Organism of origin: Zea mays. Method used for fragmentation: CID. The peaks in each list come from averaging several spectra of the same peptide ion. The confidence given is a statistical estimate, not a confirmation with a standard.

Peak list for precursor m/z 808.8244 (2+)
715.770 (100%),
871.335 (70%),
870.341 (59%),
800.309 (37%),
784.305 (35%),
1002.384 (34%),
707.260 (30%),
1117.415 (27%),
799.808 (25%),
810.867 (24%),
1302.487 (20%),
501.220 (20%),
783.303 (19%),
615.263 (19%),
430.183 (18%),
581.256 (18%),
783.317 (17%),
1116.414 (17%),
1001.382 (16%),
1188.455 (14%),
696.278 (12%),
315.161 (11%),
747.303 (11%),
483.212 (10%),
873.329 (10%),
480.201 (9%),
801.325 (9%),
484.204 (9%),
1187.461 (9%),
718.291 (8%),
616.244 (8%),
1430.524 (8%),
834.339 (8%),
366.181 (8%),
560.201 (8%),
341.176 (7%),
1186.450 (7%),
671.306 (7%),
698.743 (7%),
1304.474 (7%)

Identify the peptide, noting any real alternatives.
  SVQDAN[+0.9840]MSSDTDMSK	99%

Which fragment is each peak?
480.201	y4
581.256	y5
696.278	y6
783.317	y7
870.341	y8
1001.382	y9
1116.414	y10
1187.461	y11
1302.487	y12
1430.524	y13
715.770	y13++
315.161	b3
430.183	b4
501.220	b5
616.244	b6
747.303	b7
834.339	b8
707.260	y13-NH3++
483.212	b5-H2O
484.204	b5-NH3
799.808	precursor-H2O++
800.309	precursor-NH3++